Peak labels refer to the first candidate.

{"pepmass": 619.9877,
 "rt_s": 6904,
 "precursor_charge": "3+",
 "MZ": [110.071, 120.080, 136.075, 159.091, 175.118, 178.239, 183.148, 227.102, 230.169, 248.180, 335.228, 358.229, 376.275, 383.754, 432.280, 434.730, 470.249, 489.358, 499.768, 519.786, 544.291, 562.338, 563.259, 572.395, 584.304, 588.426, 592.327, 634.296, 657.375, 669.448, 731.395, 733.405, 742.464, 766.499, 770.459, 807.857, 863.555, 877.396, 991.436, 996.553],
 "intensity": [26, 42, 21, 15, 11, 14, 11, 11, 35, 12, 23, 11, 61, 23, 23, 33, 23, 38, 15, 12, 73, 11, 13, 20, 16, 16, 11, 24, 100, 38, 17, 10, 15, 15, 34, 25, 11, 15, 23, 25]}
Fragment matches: 175.118: y1, 563.259: y4, 634.296: y5, 877.396: y7, 991.436: y8, 358.229: b1, 544.291: b3, 657.375: b4, 159.091: immonium W, 230.169: cleaved tag
Candidates, best first:
* [+229.1629]-QADIPINGWAVEC[+57.0215]R [99%]
Mods: a TMT 6/10/11-plex tag on the N-terminus and carbamidomethylation on C13; Elemental formula: C78[13C]4H129N22[15N]O24S; Precursor error: +0.4 ppm; Explained intensity: 33%; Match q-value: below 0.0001; Protein: Propionyl-CoA carboxylase alpha chain, mitochondrial (PCCA, A0ABI7WMW2); Taxon: Felis catus; Order not fixed by the main ion series: A2-D3, P5-I6, G8-W9, V11-C13

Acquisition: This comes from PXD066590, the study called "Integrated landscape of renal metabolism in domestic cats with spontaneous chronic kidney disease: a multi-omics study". Organism: Felis catus. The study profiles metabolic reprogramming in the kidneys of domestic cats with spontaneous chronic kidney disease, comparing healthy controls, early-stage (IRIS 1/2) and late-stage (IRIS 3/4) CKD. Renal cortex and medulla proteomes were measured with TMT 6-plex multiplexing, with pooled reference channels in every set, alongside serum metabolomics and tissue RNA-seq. Sample conditions: material: kidney cortex. Protease: trypsin. MS used: Orbitrap Fusion Lumos.